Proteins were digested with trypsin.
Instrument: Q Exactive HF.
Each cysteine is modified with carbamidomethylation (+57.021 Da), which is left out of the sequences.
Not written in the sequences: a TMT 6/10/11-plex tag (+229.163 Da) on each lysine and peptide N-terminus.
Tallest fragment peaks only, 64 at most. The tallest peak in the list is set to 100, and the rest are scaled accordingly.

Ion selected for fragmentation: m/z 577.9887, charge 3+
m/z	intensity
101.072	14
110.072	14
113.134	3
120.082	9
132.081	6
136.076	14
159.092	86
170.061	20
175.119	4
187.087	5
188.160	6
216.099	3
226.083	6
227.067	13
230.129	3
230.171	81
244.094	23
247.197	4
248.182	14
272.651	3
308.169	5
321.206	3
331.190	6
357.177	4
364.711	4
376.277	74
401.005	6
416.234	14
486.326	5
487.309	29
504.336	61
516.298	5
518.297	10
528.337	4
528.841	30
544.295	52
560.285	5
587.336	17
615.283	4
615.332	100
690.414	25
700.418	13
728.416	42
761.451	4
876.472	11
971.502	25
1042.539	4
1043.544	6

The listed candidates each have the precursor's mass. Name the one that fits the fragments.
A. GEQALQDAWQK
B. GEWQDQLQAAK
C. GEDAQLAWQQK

Best fit: A
Series b and y, matched ions: 11 for A, 2 for B and 3 for C.

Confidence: 99%
Peaks accounted for:
- b4, 615.33
- W immonium, 159.09
- intact tag, 230.17
- y1, 376.28
- y2, 504.34
- b3, 544.30
- b5, 728.42
- y2-NH3, 487.31
- y3, 690.41
- b7, 971.50
- internal-QD, 244.09
- a4, 587.34
- Q immonium, 101.07
- b2, 416.23
- a5, 700.42
- y5, 876.47
- b8 M+1, 1043.54
- a3, 516.30
- y2-H2O, 486.33
- b8, 1042.54
- internal-LQD, 357.18
- y4, 761.45
- internal-QD-CO, 216.10